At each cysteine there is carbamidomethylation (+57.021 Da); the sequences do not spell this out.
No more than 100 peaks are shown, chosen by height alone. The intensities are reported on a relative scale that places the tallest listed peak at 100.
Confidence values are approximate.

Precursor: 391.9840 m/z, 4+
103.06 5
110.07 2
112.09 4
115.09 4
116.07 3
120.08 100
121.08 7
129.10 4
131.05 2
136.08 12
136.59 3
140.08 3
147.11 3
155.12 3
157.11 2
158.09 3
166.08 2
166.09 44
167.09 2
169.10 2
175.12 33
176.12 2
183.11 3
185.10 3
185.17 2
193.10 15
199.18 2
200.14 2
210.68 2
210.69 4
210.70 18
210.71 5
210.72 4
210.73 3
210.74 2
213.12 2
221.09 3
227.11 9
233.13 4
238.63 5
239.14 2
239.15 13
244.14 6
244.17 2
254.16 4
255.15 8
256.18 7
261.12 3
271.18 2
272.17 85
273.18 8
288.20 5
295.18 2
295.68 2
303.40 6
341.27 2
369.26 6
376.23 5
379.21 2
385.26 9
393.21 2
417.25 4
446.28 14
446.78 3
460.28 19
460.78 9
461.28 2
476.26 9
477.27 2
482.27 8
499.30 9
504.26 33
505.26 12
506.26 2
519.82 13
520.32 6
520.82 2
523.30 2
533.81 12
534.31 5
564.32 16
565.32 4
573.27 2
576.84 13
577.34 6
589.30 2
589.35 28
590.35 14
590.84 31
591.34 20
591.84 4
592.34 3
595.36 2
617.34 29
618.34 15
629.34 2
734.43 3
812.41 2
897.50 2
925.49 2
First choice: VRLPERPAFNLPR (secure, 99%)
Modified residues: none; Formula: C71H117N23O17; Bonds covered: 9 of 12; Precursor neutral mass: 1563.907 Da; Order not shown by the fragments: V1-R2, P4-E5, P7-A8
Annotated peaks: Imm-F at 120.08; y2 at 272.17; y1 at 175.12; b10(2+) at 590.84; b10(2+)+i at 591.34; b8(2+) at 460.28; b2-NH3 at 239.15; b9(2+) at 533.81; b8(2+)+i at 460.78; y4 at 499.30; y3 at 385.26; y2-NH3 at 255.15; y2+i at 273.18; y4-NH3 at 482.27; Imm-F+i at 121.08; b2 at 256.18; b3 at 369.26; b9(2+)+i at 534.31; b6(2+) at 376.23; b10(2+)+2i at 591.84; y2-H2O at 254.16; Imm-R-NH3 at 112.09; y1-NH3 at 158.09; b6-NH3 at 734.43; y2(2+) at 136.59; b10(2+)+3i at 592.34; a3 at 341.27; b5 at 595.36; y5-NH3 at 629.34; internal PA at 169.10; y1+i at 176.12; y1-H2O at 157.11; b8(2+)+2i at 461.28

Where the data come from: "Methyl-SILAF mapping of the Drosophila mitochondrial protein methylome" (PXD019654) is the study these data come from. Derived from Drosophila melanogaster. The peptides result from digestion with trypsin. The peptide ions were fragmented by HCD.